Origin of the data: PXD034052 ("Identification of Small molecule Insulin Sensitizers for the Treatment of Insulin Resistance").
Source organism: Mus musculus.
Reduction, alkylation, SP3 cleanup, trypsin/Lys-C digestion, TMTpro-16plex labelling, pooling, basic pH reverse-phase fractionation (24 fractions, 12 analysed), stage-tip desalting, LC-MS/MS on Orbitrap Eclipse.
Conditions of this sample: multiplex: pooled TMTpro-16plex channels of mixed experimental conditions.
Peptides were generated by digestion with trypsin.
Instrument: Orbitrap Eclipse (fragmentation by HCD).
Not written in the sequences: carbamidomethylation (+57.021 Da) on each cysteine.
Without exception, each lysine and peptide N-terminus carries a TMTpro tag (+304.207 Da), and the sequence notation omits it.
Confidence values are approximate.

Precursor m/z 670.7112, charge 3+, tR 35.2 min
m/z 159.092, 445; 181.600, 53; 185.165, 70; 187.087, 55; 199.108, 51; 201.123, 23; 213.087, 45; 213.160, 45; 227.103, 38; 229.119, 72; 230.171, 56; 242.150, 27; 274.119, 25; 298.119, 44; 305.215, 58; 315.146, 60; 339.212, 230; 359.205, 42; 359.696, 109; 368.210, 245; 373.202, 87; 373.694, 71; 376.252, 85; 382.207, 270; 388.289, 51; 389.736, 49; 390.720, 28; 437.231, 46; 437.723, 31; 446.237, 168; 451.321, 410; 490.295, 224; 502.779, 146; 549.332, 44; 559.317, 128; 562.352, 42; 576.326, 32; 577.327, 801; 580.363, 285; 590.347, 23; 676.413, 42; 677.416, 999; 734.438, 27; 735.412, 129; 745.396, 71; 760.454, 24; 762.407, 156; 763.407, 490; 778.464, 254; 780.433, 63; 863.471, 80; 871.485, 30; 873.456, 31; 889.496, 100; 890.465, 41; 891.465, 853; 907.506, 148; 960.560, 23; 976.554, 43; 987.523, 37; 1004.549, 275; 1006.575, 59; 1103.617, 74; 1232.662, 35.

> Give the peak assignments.
Imm-W at 159.09 | internal LV-CO at 185.17 | internal TP at 199.11 | internal VE-CO at 201.12 | internal LV at 213.16 | internal PE at 227.10 | internal VE at 229.12 | internal QL at 242.15 | internal SW at 274.12 | intact tag at 305.22 | internal WQ at 315.15 | y3++ at 339.21 | b1 at 376.25 | y4++ at 389.74 | y1 at 451.32 | b2 at 490.30 | a3 at 549.33 | b3-H2O at 559.32 | y2-H2O at 562.35 | b3 at 577.33 | y2 at 580.36 | y3 at 677.42 | a4 at 735.41 | b4-H2O at 745.40 | y4-H2O at 760.45 | b4 at 763.41 | y4 at 778.46 | a5 at 863.47 | b5-H2O at 873.46 | y5-H2O at 889.50 | b5 at 891.47 | y5 at 907.51 | a6 at 976.55 | b6-NH3 at 987.52 | b6 at 1004.55 | y6 at 1006.58 | b7 at 1103.62 | b8 at 1232.66

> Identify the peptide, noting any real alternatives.
1) ANSWQLVETPEK [99%]

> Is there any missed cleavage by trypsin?
It has none.

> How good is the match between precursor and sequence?
We calculate m/z 670.7099, so the error is +1.9 ppm.

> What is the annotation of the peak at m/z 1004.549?
The signal at m/z 1004.549 is annotated b6: the first 6 residues (ANSWQL), charge 1+.

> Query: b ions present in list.
b1, b2, b3, b4, b5, b6, b7 and b8.